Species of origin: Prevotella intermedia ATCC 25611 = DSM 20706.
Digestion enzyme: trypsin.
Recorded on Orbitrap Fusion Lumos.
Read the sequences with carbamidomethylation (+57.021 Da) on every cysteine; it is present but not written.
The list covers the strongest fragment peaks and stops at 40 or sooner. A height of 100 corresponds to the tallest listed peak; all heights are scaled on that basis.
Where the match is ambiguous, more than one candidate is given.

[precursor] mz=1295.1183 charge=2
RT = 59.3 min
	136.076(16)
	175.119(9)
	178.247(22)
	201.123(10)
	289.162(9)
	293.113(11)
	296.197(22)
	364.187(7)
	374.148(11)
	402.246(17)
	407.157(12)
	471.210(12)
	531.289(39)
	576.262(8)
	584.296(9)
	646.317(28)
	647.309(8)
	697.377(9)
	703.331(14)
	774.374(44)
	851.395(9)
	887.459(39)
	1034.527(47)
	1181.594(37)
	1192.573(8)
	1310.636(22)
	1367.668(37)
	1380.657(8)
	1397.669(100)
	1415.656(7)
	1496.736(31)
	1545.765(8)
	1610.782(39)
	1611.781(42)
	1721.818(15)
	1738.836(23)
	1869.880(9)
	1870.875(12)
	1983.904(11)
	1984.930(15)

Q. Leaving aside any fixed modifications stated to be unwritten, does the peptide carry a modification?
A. No, none to report.

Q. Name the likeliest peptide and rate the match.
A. LSLYENMQNVSEFFLQDELNR [high, 99%]

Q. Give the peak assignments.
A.
136.076 → immonium Y
175.119 → y1+
201.123 → b2+
289.162 → y2+
293.113 → internal YE
296.197 → b3-H2O+
364.187 → internal SLY
374.148 → internal NMQ
402.246 → y3+
407.157 → internal YEN
531.289 → y4+
646.317 → y5+
647.309 → y10-NH3++
703.331 → b6-NH3+
774.374 → y6+
851.395 → b7+
887.459 → y7+
1034.527 → y8+
1181.594 → y9+
1192.573 → b10+
1310.636 → y10+
1397.669 → y11+
1496.736 → y12+
1610.782 → y13+
1611.781 → y13+ 13C
1721.818 → y14-NH3+
1738.836 → y14+
1869.880 → y15+
1870.875 → y15+ 13C

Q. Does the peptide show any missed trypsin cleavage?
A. No.

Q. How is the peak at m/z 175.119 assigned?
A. The peak at m/z 175.119 is y1+: the last residue (R), charge 1+.